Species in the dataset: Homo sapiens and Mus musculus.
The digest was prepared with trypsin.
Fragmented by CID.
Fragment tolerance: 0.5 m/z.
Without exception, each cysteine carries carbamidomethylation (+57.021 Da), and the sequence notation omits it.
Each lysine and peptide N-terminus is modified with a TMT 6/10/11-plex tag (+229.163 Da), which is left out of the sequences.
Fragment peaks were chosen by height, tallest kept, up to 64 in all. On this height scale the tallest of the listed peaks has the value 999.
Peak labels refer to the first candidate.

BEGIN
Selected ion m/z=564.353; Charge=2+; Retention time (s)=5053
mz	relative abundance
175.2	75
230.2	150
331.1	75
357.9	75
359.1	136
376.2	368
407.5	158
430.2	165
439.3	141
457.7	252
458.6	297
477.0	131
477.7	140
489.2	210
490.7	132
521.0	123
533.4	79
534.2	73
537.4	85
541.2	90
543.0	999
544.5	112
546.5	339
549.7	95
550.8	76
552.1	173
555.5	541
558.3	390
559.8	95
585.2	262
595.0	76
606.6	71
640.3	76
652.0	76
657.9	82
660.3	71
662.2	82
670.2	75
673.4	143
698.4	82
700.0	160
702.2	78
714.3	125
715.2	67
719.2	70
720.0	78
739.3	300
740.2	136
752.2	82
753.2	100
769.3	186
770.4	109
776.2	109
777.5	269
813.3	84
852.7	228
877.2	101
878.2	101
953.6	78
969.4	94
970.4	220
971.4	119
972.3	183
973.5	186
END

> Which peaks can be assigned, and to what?
| m/z | ion |
|---|---|
| 175.2 | y1 |
| 585.2 | y5 |
| 698.4 | y6 |
| 769.3 | y7 |
| 359.1 | b1 |
| 430.2 | b2 |
| 543.0 | b3 |
| 640.3 | b4 |
| 739.3 | b5 |
| 953.6 | b7 |
| 376.2 | y7-H2O++ |
| 331.1 | a1 |
| 555.5 | precursor-H2O++ |
| 740.2 | b5 iso1 |
| 770.4 | y7 iso1 |

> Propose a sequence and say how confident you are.
EALPVLTR, 0.99

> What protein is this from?
Ubiquitin thioesterase OTU1 (Yod1, Q8CB27, Mus musculus), residues 139 to 146.